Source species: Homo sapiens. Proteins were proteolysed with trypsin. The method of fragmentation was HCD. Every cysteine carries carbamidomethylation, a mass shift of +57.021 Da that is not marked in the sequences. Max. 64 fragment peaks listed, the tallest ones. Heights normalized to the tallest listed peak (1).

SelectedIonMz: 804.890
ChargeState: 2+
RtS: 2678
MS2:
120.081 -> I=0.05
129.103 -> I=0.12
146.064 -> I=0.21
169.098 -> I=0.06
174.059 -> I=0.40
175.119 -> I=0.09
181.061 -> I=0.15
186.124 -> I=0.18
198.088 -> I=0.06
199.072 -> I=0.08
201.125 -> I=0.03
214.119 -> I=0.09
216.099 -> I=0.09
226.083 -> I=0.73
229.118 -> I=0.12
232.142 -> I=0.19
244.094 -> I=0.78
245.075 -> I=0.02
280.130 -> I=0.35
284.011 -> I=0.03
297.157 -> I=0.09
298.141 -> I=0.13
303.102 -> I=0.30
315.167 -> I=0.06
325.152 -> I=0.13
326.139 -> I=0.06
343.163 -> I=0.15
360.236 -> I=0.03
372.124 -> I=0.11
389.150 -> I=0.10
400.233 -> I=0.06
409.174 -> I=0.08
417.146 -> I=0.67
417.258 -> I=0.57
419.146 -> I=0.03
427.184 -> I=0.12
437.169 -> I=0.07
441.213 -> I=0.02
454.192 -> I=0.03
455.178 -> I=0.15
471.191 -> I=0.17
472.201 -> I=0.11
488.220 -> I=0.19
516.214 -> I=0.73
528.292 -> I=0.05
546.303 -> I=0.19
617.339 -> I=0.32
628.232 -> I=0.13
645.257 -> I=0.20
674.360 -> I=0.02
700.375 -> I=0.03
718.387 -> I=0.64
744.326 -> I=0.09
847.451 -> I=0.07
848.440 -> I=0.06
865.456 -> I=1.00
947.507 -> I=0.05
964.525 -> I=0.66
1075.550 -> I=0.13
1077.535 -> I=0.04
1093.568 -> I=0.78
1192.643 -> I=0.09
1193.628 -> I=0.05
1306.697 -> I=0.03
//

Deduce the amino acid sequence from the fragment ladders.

At charge 2+, a precursor m/z of 804.890 gives a neutral mass of 1607.765 Da.

We read the y series from the C-terminus, starting from water plus a proton (19.018):
y1 175.119: +156.101 = R
y2 232.142: +57.023 = G
y3 360.236: +128.094 = K
y4 417.258: +57.022 = G
y5 546.303: +129.045 = E
y6 617.339: +71.036 = A
y7 718.387: +101.048 = T
y8 865.456: +147.069 = F
y9 964.525: +99.069 = V
y10 1093.568: +129.043 = E
y11 1192.643: +99.075 = V
Subtract the last y ion from the whole peptide (MH+): 416.13 = a gap (residues unknown)

b series, N-terminal residue first, counted from a proton (1.007):
b1 174.059: +173.052 = M with the terminal +42.01
b2 303.102: +129.043 = E
b3 417.146: +114.044 = N
b4 516.214: +99.068 = V
b5 645.257: +129.043 = E
b6 744.326: +99.069 = V

Peptide match [Acetyl]-MENVEVFTAEGKGR; calc. mass 1607.761 Da.

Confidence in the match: very strong
Fragment assignments:
mz,ion
175.119,y1
232.142,y2
360.236,y3
417.258,y4
546.303,y5
617.339,y6
718.387,y7
865.456,y8
964.525,y9
1093.568,y10
1192.643,y11
174.059,b1
303.102,b2
417.146,b3
516.214,b4
645.257,b5
744.326,b6
400.233,y4-NH3
528.292,y5-H2O
700.375,y7-H2O
847.451,y8-H2O
947.507,y9-NH3
1075.550,y10-H2O
628.232,b5-NH3
146.064,a1
389.150,a3
488.220,a4
186.124,internal-GK
201.125,internal-VE-CO
214.119,internal-NV
216.099,internal-EN-CO
226.083,internal-EN-H2O
229.118,internal-VE
244.094,internal-EN
297.157,internal-EGK-H2O
315.167,internal-EGK
325.152,internal-ENV-H2O
343.163,internal-ENV
120.081,F immonium